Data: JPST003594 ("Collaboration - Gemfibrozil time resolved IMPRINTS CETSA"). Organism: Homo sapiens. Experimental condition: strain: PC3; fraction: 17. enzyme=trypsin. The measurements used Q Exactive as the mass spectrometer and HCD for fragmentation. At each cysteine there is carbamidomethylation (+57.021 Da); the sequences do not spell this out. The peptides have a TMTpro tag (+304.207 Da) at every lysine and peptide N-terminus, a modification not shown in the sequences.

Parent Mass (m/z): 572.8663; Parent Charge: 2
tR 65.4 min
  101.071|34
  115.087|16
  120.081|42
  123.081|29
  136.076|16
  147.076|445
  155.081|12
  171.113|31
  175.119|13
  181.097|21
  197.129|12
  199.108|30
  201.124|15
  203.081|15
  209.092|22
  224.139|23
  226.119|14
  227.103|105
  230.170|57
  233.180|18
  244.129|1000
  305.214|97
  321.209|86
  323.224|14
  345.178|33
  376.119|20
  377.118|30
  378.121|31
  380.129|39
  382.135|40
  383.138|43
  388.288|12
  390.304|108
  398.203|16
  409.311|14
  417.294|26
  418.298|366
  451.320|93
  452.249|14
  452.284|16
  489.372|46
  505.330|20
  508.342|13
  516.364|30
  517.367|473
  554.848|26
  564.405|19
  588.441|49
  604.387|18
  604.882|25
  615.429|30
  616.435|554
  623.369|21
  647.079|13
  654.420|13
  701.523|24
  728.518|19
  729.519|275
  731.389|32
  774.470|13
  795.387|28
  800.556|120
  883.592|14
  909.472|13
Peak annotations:
- 101.071: immonium Q
- 147.076: y1
- 171.113: internal TP-CO
- 181.097: internal TP-H2O
- 199.108: internal TP
- 226.119: y2-H2O
- 227.103: y2-NH3
- 244.129: y2
- 305.214: whole tag
- 345.178: y3
- 390.304: a1
- 398.203: y4-H2O
- 418.298: b1
- 489.372: a2
- 517.367: b2
- 588.441: a3
- 616.435: b3
- 701.523: a4
- 729.519: b4
- 800.556: b5
- 883.592: b6-H2O
Best hit: LVVLATPQ
Match confidence: 0.99
Could also be: n/a
Molecular formula: C47[13C]7H94N10[15N]2O14
Calculated monoisotopic mass: 1143.7188 Da
Precursor mass error: -0.7 ppm
Matched intensity: 78%
Bond coverage: 7 of 7
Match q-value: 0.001
Observed mass: 1143.718 Da
Termini: one end was not made by the enzyme
Stretches of unproven order: none